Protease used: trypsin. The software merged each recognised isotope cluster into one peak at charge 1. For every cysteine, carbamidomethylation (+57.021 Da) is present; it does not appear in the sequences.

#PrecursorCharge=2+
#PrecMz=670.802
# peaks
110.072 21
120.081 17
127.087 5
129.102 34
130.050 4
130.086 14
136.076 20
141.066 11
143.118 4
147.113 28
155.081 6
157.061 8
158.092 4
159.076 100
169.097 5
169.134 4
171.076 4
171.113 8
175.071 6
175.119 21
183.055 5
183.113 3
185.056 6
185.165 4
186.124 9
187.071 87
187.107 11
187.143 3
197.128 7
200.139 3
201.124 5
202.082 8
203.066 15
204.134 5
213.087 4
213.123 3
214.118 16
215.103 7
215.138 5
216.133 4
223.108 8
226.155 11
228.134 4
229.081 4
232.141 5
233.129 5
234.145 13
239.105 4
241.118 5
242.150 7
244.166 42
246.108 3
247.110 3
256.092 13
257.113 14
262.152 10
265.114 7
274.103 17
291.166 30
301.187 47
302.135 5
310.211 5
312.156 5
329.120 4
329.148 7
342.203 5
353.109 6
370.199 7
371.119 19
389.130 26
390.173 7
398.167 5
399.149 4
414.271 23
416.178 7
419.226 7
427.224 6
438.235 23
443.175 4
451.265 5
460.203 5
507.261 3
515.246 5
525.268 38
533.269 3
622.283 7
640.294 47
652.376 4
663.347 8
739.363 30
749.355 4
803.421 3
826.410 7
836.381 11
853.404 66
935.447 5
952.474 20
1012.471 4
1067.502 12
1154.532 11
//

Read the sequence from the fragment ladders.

Precursor record: m/z 670.802 | charge 2+ | neutral mass 1339.589 Da.

The y ladder begins at 19.018 (water plus a proton) and is read from the C-terminus:
y1 147.113: +128.095 = K
y2 234.145: +87.032 = S
y3 291.166: +57.021 = G
y4 438.235: +147.069 = F
y5 525.268: +87.033 = S
y6 640.294: +115.026 = D
y7 739.363: +99.069 = V
y8 853.404: +114.041 = N
y9 952.474: +99.070 = V
y10 1067.502: +115.028 = D
y11 1154.532: +87.030 = S
End of the y ladder to MH+: 186.06 = a gap that could be W, or A + D, or E + G

In the b series, reading runs from the N-terminus and begins at a proton (1.007):
b? 187.071: +186.064 = a gap that could be W, or A + D, or E + G
b? 274.103: +87.032 = S
b? 389.130: +115.027 = D

Putting the steps together: [186.064 Da]SDVNVDSFGSK. This is not a full sequence.

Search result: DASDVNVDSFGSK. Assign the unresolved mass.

DA accounts for the 186.064 gap (calc. 186.064).
Calculated mass 1339.589 Da; observed 1339.589 Da.

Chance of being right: 99%
Ions assigned:
159.076 → a2
187.071 → b2
853.404 → y8
640.294 → y6
525.268 → y5
129.102 → y1-H2O
291.166 → y3
739.363 → y7
147.113 → y1
389.130 → b4
438.235 → y4
952.474 → y9
371.119 → b4-H2O
120.081 → F immonium
274.103 → b3
214.118 → internal-VN
203.066 → internal-SD
130.086 → y1-NH3
234.145 → y2
256.092 → b3-H2O
1067.502 → y10
836.381 → y8-NH3
187.107 → internal-DV-CO
1154.532 → y11
186.124 → internal-VN-CO
622.283 → y6-H2O
329.148 → internal-DVN
215.103 → internal-DV
416.178 → internal-SDVN
185.056 → internal-SD-H2O
175.071 → internal-SD-CO
302.135 → internal-SDV
935.447 → y9-NH3
216.133 → y2-H2O
246.108 → a3
507.261 → y5-H2O